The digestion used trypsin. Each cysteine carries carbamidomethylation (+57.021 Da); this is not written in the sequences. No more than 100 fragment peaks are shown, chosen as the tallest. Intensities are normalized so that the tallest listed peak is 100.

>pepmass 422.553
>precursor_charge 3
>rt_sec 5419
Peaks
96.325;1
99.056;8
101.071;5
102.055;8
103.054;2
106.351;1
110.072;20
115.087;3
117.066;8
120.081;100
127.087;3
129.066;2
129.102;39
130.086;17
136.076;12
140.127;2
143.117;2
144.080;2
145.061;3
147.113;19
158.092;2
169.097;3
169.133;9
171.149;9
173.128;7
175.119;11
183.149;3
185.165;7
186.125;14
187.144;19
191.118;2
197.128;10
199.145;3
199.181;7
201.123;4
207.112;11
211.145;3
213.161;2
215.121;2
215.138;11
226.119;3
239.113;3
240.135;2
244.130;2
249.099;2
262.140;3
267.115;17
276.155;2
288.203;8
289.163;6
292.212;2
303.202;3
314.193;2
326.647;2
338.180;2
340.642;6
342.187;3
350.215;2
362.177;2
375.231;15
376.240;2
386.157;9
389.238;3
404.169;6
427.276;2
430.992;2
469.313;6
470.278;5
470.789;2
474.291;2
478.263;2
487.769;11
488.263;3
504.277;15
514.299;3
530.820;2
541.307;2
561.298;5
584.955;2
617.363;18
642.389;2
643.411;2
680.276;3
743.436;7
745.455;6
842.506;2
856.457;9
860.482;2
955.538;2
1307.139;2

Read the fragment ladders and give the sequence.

With a charge of 3+, the precursor at m/z 422.553 amounts to 1264.637 Da as a neutral molecule.

y fragments, read from the C-terminus, starting with one water and one proton (19.018):
y1 175.119: +156.101 = R
y2 288.203: +113.084 = L/I
y3 375.231: +87.028 = S
y4 504.277: +129.046 = E
y5 617.363: +113.086 = L/I
y6 745.455: +128.092 = K
y7 860.482: +115.027 = D
From the last y ion up to MH+: 405.16 = a stretch of undetermined residues

Sequence with mass gaps: [gap 405.16]DKLESLR. L stands for leucine or isoleucine, which have the same mass.

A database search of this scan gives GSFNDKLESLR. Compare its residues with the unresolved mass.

GSFN weighs 405.165, for the gap of 405.16.
Total: 1264.641 Da calculated, 1264.637 Da from the precursor.

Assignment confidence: confident
Peak annotations: 120.081 = immonium F, 617.363 = y5, 504.277 = y4, 375.231 = y3, 487.769 = y8^2, 175.119 = y1, 117.066 = a2, 102.055 = immonium E, 288.203 = y2, 745.455 = y6, 561.298 = y9^2, 145.061 = b2, 158.092 = y1-NH3, 860.482 = y7, 244.130 = y4-NH3^2